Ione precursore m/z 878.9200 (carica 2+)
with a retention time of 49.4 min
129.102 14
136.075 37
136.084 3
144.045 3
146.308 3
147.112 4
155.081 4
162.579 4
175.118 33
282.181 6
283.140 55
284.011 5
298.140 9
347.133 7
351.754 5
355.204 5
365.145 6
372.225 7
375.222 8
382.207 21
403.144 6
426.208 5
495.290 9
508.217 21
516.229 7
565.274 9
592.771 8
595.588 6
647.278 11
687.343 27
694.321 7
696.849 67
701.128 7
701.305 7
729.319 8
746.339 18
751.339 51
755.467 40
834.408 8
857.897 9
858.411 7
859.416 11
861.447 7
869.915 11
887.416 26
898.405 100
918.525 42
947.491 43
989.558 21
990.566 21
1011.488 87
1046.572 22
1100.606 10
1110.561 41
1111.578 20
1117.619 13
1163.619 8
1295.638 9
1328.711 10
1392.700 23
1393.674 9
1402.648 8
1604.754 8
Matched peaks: 175.118 (y1 +R); 508.217 (y4 +EM[Oxidation]G); 694.321 (y6 +SV); 751.339 (y7 +G); 898.405 (y8 +F); 1011.488 (y9 +I); 1110.561 (y10 +V); 1295.638 (y12 +GQ); 1392.700 (y13 +P); 696.849 (y13^2+); 365.145 (b3 +YSN); 647.278 (b6 +PGQ); 746.339 (b7 +V); 687.343 (y7-64); 834.408 (y8-64); 947.491 (y9-64); 347.133 (b3-18); 729.319 (b7-17); 869.915 (p-18^2+); 155.081 (internal PG); 283.140 (internal PGQ); 382.207 (internal PGQV); 495.290 (internal PGQVI); 136.075 (imm. Y)
Sequence: YSNPGQVIFGSVEM[Oxidation]GR
Match probability: 0.99
Mods: oxidation on M14
Formula: C76H117N21O25S
Precursor mass error: +0.2 ppm
Share of listed intensity explained: 63%
Cleavages seen: 9 of 15
Measured neutral mass: 1755.825 Da

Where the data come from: Taxon: Homo sapiens. Proteolytic enzyme: trypsin. Fragmentation = HCD.